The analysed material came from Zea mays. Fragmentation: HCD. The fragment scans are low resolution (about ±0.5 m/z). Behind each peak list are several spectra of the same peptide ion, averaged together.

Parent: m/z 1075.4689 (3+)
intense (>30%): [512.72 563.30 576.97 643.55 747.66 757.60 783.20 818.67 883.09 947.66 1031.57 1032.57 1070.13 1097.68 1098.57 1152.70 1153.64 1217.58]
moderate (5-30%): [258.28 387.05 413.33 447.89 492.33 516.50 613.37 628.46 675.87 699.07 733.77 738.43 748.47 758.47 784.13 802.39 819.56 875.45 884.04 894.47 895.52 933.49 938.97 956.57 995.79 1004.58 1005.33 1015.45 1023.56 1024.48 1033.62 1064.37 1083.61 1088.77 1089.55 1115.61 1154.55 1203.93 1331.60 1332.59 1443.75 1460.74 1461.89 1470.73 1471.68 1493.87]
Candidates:
  RMQVIEHEEPEDAAEENGEPDQQASEEK, 99%
Modified residues: none
Chemical formula: C130H202N38O56S
Monoisotopic mass: 3223.3848 Da
Intensity explained: 66%
Order not fixed by the main ion series: R1-I5, P10-D12, G18-E19, P20-D21, S25-K28
Peaks accounted for: {"b4^2 or y2-H2O": 258.28, "b7^2": 447.89, "y4": 492.33, "b8^2": 512.72, "y9^2": 516.50, "y5": 563.30, "b9^2": 576.97, "b5": 628.46, "b12^2": 747.66, "b6": 757.60, "b6 iso1": 758.47, "b13^2": 783.20, "y7-NH3": 802.39, "b14^2": 818.67, "b15^2": 883.09, "b7": 894.47, "b16^2": 947.66, "b17^2": 1004.58, "b8": 1023.56, "b8 iso1": 1024.48, "y9": 1031.57, "y9 iso1": 1032.57, "b19-H2O^2": 1088.77, "b19^2": 1097.68, "b9": 1152.70, "b9 iso1": 1153.64, "b21^2": 1203.93, "y11": 1217.58, "y12": 1331.60, "y12 iso1": 1332.59, "y13-NH3": 1443.75, "y13": 1460.74, "y13 iso1": 1461.89, "b12": 1493.87}